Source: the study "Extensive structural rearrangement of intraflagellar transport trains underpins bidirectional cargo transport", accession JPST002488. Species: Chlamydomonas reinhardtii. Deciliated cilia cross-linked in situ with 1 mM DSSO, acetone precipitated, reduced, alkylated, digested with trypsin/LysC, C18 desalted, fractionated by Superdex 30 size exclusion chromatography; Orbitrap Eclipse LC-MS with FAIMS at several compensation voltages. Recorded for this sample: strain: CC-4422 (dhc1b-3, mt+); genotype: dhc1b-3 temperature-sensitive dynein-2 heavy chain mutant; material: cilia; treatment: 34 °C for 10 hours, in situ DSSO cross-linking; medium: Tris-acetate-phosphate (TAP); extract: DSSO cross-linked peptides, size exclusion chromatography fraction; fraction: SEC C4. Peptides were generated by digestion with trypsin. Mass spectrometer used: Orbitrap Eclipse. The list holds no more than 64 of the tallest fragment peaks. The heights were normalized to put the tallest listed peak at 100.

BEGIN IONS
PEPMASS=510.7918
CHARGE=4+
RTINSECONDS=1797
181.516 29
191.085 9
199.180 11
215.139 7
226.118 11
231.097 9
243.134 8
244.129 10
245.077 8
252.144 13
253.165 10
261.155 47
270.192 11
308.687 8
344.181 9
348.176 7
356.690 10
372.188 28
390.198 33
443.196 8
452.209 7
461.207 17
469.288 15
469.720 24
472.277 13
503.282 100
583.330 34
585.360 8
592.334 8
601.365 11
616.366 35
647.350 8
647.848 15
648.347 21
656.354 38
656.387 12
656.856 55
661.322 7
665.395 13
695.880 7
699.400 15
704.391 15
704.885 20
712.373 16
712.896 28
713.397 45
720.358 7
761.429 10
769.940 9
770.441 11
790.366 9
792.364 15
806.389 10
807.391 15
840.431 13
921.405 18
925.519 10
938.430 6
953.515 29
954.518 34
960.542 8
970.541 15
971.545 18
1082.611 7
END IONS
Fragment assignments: 261.155 [y(2) +NK], 390.198 [y(3) +E], 503.282 [y(4) +L], 252.144 [y(4)^2+], 616.366 [y(5) +L], 308.687 [y(5)^2+], 270.192 [b(2) +LR], 469.288 [b(4) +AQ], 583.330 [b(5) +N], 712.373 [b(6) +E], 356.690 [b(6)^2+], 840.431 [b(7) +Q], 953.515 [b(8) +L], 656.354 [b(11)^2+ +KTE], 712.896 [b(12)^2+ +L], 244.129 [y(2)-NH3], 372.188 [y(3)-H2O], 253.165 [b(2)-NH3], 348.176 [b(6)-NH3^2+], 647.350 [b(11)-H2O^2+], 925.519 [a(8)], 215.139 [internal EL-CO], 231.097 [internal TE], 243.134 [internal EL], 344.181 [internal TEL], 472.277 [internal LKTE], 656.856 [b(11)^2+ isotope], 713.397 [b(12)^2+ isotope], 954.518 [b(8) isotope]
ID: LRAQNEQLKTELLLENK [0.99]
Modifications: none | Precursor mass error: +0.3 ppm | Explained intensity: 61% | Bond coverage: 11 of 16 | Protein match: Outer dynein arm protein 1 (ODA1, A8JF70) | Residues: 43-59 | Protein's organism: Chlamydomonas reinhardtii